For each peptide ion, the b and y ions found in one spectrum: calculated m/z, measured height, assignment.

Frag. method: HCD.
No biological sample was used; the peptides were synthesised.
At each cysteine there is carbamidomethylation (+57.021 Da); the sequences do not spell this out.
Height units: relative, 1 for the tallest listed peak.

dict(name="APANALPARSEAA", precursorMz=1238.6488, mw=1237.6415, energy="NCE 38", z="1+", mz=[169.097,240.134,354.177,425.214,533.268,538.298,701.358,814.442,862.489,1078.564,1167.612], ab=[0.31,0.10,1.00,0.56,0.09,0.18,0.33,0.11,0.13,0.20,0.57], label=["b2","b3","b4","b5","y5","b6","y7","y8","b9","b11","y12"])

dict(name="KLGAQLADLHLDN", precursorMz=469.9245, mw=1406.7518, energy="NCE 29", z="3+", mz=[133.061,242.186,248.088,249.655,299.208,306.197,341.716,361.172,363.674,370.245,399.193,455.735,498.231,498.303,524.301,580.843,611.388,638.356,682.425,726.342,797.379,910.463], ab=[0.19,0.05,0.03,0.18,0.03,0.06,0.03,0.02,0.01,0.18,0.05,0.01,0.17,1.00,0.07,0.02,0.51,0.18,0.04,0.54,0.39,0.08], label=["y1","b2","y2","b5^2+","b3","b6^2+","b7^2+","y3","y6^2+","b4","y7^2+","y8^2+","y4","b5","b10^2+","b11^2+","b6","b12^2+","b7","y6","y7","y8"])

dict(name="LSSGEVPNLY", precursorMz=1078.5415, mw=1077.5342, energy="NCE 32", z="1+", mz=[182.081,201.123,288.155,295.165,345.177,409.208,474.219,506.261,573.288,605.329,670.341,784.384,897.468], ab=[0.03,0.03,0.01,0.08,0.04,0.07,0.17,1.00,0.10,0.08,0.01,0.02,0.03], label=["y1","b2","b3","y2","b4","y3","b5","y4","b6","y5","b7","b8","b9"])

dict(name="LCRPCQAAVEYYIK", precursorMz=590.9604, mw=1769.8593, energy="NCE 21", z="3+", mz=[147.113,260.197,274.122,344.157,358.187,407.721,408.186,423.260,430.223,443.239,443.705,478.758,479.223,527.276,528.758,542.787,586.324,593.279,622.803,671.329,674.810,687.307,715.366,749.380,756.342,812.884,814.435,829.395,885.472,956.509,1056.508,1084.567,1185.550], ab=[0.10,0.06,0.11,0.08,0.01,0.13,0.48,0.05,0.20,0.06,1.00,0.03,0.89,0.01,0.23,0.02,0.21,0.13,0.01,0.12,0.06,0.07,0.46,0.33,0.05,0.03,0.60,0.44,0.51,0.26,0.01,0.03,0.01], label=["y1","y2","b2","b5^2+","y5^2+","y6^2+","b6^2+","y3","b3","y7^2+","b7^2+","y8^2+","b8^2+","b4","b9^2+","y9^2+","y4","b10^2+","y10^2+","y11^2+","b11^2+","b5","y5","y12^2+","b12^2+","b13^2+","y6","y13^2+","y7","y8","b9","y9","b10"])

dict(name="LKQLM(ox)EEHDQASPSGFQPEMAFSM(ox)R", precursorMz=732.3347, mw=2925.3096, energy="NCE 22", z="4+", mz=[175.119,205.097,242.186,314.150,322.154,379.670,409.186,476.226,492.717,537.587,556.255,556.595,556.747,605.617,627.292,648.304,670.319,680.655,713.835,758.332,762.362,767.349,791.028,805.878,834.388,887.375,907.923,971.952,984.428,1085.000,1426.663], ab=[0.02,0.02,0.01,0.01,0.02,0.03,0.10,0.01,1.00,0.01,0.17,0.02,0.04,0.11,0.18,0.09,0.04,0.02,0.18,0.19,0.01,0.03,0.02,0.11,0.81,0.04,0.36,0.69,0.68,0.04,0.01], label=["y1","y3^2+","b2","y5^2+","y2","y6^2+","y3","b12^3+","y8^2+","b14^3+","y4","b15^3+","y9^2+","b16^3+","y5","b17^3+","b11^2+","b18^3+","b12^2+","y6","b13^2+","b20^3+","b21^3+","b14^2+","b15^2+","y7","b16^2+","b17^2+","y8","b19^2+","b12"])

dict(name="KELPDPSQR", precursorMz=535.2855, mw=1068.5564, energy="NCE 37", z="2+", mz=[175.119,244.135,258.145,303.178,350.175,371.229,406.717,487.262,583.309,602.289,699.342,812.426,941.469], ab=[0.08,0.02,0.06,0.01,0.06,0.11,0.02,1.00,0.04,0.04,0.34,0.12,0.09], label=["y1","y4^2+","b2","y2","y6^2+","b3","y7^2+","y4","b5","y5","y6","y7","y8"])

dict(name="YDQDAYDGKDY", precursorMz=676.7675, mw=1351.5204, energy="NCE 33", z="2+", mz=[182.081,279.098,297.108,380.661,407.156,416.180,425.203,482.225,522.183,528.717,537.722,593.220,597.251,756.284,760.315,831.352,946.379,1056.427,1074.438,1171.454,1189.464], ab=[0.27,1.00,0.30,0.02,0.30,0.47,0.45,1.00,0.30,0.30,0.02,0.16,0.96,0.01,0.69,0.44,0.42,0.08,0.12,0.06,0.27], label=["y1","b2","y2","y6^2+","b3","y7^2+","y3","y4","b4","b9^2+","y9^2+","b5","y5","b6","y6","y7","y8","b9","y9","b10","y10"])

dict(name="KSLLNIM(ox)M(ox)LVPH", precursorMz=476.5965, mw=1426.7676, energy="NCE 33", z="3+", mz=[156.077,216.134,221.655,253.130,278.676,306.662,329.218,335.218,352.198,380.180,408.736,436.722,442.302,465.282,482.254,493.744,556.345,612.317,669.429,759.353,816.465,872.437,963.500,986.480,1076.584], ab=[0.41,0.03,0.01,1.00,0.02,0.04,0.06,0.03,0.15,0.13,0.07,0.05,0.08,0.07,0.02,0.01,0.19,0.12,0.17,0.04,0.03,0.01,0.01,0.01,0.01], label=["y1","b2","b4^2+","y2","b5^2+","y5^2+","b3","b6^2+","y3","y6^2+","b7^2+","y7^2+","b4","y4","b8^2+","y8^2+","b5","y5","b6","y6","b7","y7","b8","y8","b9"])

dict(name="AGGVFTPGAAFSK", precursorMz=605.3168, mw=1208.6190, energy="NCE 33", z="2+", mz=[129.066,147.113,186.087,234.145,285.156,339.184,381.213,389.708,432.224,452.250,463.243,523.287,533.272,580.309,630.325,677.362,778.409,925.478,1024.546,1081.568,1138.589], ab=[0.05,0.03,0.28,0.07,0.20,0.08,0.12,0.02,0.03,0.09,0.01,0.04,0.03,0.08,0.01,1.00,0.34,0.52,0.01,0.01,0.01], label=["b2","y1","b3","y2","b4","y7^2+","y3","y8^2+","b5","y4","y9^2+","y5","b6","y6","b7","y7","y8","y9","y10","y11","y12"])

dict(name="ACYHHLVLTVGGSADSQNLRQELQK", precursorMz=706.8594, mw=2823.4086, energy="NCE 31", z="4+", mz=[147.113,275.171,388.255,441.208,497.750,517.298,548.274,597.808,622.341,626.319,654.830,679.855,698.346,715.373,733.864,758.889,787.400,801.458,815.911,865.445,881.409,972.511,1095.540], ab=[0.09,0.05,0.04,0.03,0.03,0.01,0.38,0.07,0.13,0.03,0.02,0.08,0.07,0.09,0.01,0.08,0.17,0.02,1.00,0.35,0.02,0.03,0.08], label=["y1","y2","y3","b7^2+","b8^2+","y4","b9^2+","b10^2+","y10^2+","b11^2+","b12^2+","y11^2+","b13^2+","y12^2+","b14^2+","y13^2+","y14^2+","y6","y15^2+","y16^2+","b7","y18^2+","b9"])

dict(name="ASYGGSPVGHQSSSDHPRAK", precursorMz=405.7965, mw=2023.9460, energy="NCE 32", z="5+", mz=[147.113,159.076,218.150,236.156,304.685,374.251,379.161,405.714,417.206,436.213,469.236,471.304,492.746,501.587,556.776,608.363,625.305,653.816,703.350,723.390,751.877,810.422,897.454,984.486,1112.544], ab=[0.05,0.12,0.02,0.06,0.34,0.04,0.02,0.12,0.14,0.18,0.12,1.00,0.13,0.21,0.11,0.30,0.06,0.24,0.08,0.05,0.03,0.06,0.04,0.17,0.07], label=["y1","b2","y2","y4^2+","y5^2+","y3","b4","y7^2+","y11^3+","y12^3+","y13^3+","y4","y9^2+","y14^3+","y10^2+","y5","y11^2+","y12^2+","y13^2+","y6","y14^2+","y7","y8","y9","y10"])

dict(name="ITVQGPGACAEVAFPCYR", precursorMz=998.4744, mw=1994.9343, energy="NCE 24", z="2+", mz=[215.139,595.266,742.334,749.334,777.845,813.371,841.874,1112.519,1254.615,1272.550,1401.683,1497.661,1554.683], ab=[0.12,1.00,0.35,0.34,0.38,0.29,0.24,0.17,0.15,0.21,0.14,0.27,0.28], label=["b2","y4","y5","y13^2+","y14^2+","y6","y15^2+","y9","b13","y10","b14","y13","y14"])